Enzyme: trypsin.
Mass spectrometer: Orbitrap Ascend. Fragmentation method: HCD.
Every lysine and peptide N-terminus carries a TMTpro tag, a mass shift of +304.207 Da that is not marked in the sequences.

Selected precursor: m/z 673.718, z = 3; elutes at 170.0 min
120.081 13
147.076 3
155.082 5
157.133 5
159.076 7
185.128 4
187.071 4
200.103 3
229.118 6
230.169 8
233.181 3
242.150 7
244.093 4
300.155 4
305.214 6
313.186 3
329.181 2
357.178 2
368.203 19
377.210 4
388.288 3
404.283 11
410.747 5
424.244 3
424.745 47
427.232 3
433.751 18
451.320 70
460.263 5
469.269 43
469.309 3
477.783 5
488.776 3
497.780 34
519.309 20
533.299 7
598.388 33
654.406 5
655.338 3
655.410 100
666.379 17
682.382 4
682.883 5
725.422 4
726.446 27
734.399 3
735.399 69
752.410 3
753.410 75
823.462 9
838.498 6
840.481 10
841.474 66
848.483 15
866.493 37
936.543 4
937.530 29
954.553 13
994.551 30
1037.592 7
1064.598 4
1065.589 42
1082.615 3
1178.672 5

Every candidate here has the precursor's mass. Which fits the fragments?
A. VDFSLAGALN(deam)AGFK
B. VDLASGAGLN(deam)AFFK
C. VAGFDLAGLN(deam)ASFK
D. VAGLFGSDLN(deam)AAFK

A, that is, VDFSLAGALN(deam)AGFK. Matched b and y fragment ions: 17 for A, 4 for B, 3 for C and 4 for D.

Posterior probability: 99%
Annotated peaks: 451.320 is y_1, 598.388 is y_2, 655.410 is y_3, 726.446 is y_4, 841.474 is y_5, 954.553 is y_6, 477.783 is y_6^2+, 1082.615 is y_8, 404.283 is b_1, 519.309 is b_2, 666.379 is b_3, 753.410 is b_4, 866.493 is b_5, 937.530 is b_6, 994.551 is b_7, 1065.589 is b_8, 1178.672 is b_9, 469.269 is y_6-NH3^2+, 533.299 is y_8-NH3^2+, 735.399 is b_4-H2O, 848.483 is b_5-H2O, 838.498 is a_5, 1037.592 is a_8, 157.133 is int(LA-CO), 159.076 is int(N(deam)A-CO), 185.128 is int(LA), 187.071 is int(N(deam)A), 200.103 is int(AGA), 229.118 is int(LN(deam)), 242.150 is int(LAG), 244.093 is int(N(deam)AG), 300.155 is int(ALN(deam)), 313.186 is int(LAGA), 329.181 is int(SLAG), 357.178 is int(GALN(deam)), 120.081 is imm F, 305.214 is cleaved tag